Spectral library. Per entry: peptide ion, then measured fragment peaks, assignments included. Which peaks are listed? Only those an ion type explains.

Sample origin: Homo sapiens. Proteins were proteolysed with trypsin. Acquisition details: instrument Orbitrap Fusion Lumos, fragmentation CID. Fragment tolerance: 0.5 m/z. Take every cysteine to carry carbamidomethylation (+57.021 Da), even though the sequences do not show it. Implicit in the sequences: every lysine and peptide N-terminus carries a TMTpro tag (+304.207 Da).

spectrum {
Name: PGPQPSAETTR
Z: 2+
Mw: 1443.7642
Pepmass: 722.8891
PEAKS
1270.6 = 16 "b_10";
1169.6 = 8 "b_9";
1068.6 = 57 "b_8";
1043.6 = 32 "y_10";
986.6 = 69 "y_9";
939.4 = 13 "b_7";
868.6 = 12 "b_6";
762.3 = 8 "y_7 M+1";
761.3 = 86 "y_7";
714.1 = 80 "p-H2O(2+)";
684.4 = 100 "b_4";
656.3 = 12 "a_4";
577.3 = 9 "y_5";
459.4 = 45 "b_2";
377.3 = 29 "y_3"
}
Certainty: firm